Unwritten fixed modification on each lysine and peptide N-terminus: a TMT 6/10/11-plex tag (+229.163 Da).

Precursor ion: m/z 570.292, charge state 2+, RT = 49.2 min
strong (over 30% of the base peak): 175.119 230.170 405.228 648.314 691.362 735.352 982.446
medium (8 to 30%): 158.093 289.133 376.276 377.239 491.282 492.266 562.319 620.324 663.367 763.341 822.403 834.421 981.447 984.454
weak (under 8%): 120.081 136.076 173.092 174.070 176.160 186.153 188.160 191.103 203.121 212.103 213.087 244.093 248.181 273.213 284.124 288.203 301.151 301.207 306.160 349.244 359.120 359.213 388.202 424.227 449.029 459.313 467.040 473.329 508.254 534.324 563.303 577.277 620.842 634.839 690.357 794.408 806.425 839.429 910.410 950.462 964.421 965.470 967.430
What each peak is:
| m/z | ion |
|---|---|
| 735.352 | b5 |
| 230.170 | cleaved tag |
| 405.228 | y3 |
| 175.119 | y1 |
| 648.314 | y6 |
| 492.266 | b2 |
| 834.421 | b6 |
| 289.133 | y2-NH3 |
| 377.239 | b1 |
| 763.341 | y7 |
| 620.324 | b4 |
| 158.093 | y1-NH3 |
| 349.244 | a1 |
| 563.303 | b3 |
| 306.160 | y2 |
| 359.120 | internal-DAGD |
| 806.425 | a6 |
| 577.277 | y5 |
| 244.093 | internal-DAG |
| 388.202 | y3-NH3 |
| 120.081 | F immonium |
Sequence: FDAGDVMR (99%)
Modified residues: only the fixed ones
Molecular formula: C46[13C]4H79N12[15N]O15S
Calculated mass: 1138.5644 Da
Matched intensity: 55%
Bond coverage: 7 of 7
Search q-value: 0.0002
From protein: LD12115p (Dmel\CG7289, Q9VQ60)
Protein's organism: Drosophila melanogaster
Residues whose order the peaks leave open: none

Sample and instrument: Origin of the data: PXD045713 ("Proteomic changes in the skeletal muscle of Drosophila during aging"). Sample source (organism): Drosophila melanogaster. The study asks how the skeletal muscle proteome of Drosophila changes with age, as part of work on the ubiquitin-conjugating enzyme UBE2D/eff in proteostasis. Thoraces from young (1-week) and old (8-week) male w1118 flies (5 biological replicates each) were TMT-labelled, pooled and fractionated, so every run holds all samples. The sample: run type: fraction series; strain: w1118; material: thorax (skeletal muscle), male; mixed conditions: age 1 week and 8 weeks; fraction: 15. Digestion was done with trypsin. Acquisition details: instrument Orbitrap Fusion, fragmentation HCD.